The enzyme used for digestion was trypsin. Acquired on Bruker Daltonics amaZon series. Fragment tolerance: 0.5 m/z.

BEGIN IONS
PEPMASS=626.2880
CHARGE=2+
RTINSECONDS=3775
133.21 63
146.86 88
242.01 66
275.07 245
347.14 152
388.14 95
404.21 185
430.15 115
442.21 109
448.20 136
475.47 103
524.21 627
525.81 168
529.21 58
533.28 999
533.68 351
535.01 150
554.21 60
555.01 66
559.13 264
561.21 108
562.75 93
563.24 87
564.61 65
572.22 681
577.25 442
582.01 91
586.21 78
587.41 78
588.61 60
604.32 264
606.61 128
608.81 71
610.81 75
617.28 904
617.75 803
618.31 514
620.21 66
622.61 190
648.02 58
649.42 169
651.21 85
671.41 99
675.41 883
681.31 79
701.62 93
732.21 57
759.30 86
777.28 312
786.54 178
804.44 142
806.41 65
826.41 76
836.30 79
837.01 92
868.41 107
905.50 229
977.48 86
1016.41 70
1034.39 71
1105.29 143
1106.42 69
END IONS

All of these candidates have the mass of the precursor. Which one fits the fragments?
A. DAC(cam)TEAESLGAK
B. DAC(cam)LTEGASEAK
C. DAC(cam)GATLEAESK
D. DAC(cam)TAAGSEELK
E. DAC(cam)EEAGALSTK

DAC(cam)TEAESLGAK, labeled A. Matched fragment ions of the b and y series: 17 for A, 8 for B, 9 for C, 7 for D and 7 for E.

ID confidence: very high
Marked peaks:
ion	m/z
y(3)	275.07
b(3)	347.14
y(4)	388.14
b(4)-H2O	430.15
b(4)	448.20
y(5)	475.47
y(10)^2	533.28
b(5)-H2O	559.13
b(5)	577.25
y(6)-H2O	586.21
y(6)	604.32
precursor-H2O^2	617.28
a(6)	620.21
y(7)	675.41
b(7)-H2O	759.30
b(7)	777.28
y(8)	804.44
a(8)	836.30
y(9)	905.50
b(9)	977.48
b(10)-H2O	1016.41
b(10)	1034.39